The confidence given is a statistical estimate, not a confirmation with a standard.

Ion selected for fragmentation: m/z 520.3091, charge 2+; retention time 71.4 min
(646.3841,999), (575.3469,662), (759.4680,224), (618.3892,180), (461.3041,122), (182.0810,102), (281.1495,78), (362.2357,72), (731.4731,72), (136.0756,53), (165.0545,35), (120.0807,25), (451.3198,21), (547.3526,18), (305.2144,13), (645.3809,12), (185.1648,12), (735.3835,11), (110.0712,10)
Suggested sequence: (tmtpro)-GVNAIVY
P(correct): 0.99
Elemental formula: C42[13C]7H79N9[15N]2O13 | Theoretical neutral mass: 1038.6034 Da | Matched intensity: 95% | Species: Rattus norvegicus | Precursor neutral mass: 1038.604 Da | Termini: one end was not made by the enzyme | Stretches of unproven order: none
Marked peaks: 136.0756 Imm-Y | 182.0810 y1 | 281.1495 y2 | 305.2144 cleaved tag | 362.2357 b1 | 461.3041 b2 | 547.3526 a3 | 575.3469 b3 | 618.3892 a4 | 646.3841 b4 | 731.4731 a5 | 759.4680 b5

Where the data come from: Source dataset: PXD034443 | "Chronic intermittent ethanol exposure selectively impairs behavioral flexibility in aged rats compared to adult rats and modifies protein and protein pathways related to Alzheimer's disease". The biological material was derived from Rattus norvegicus. The proteins underwent trypsin digestion. Instrument = Q Exactive HF.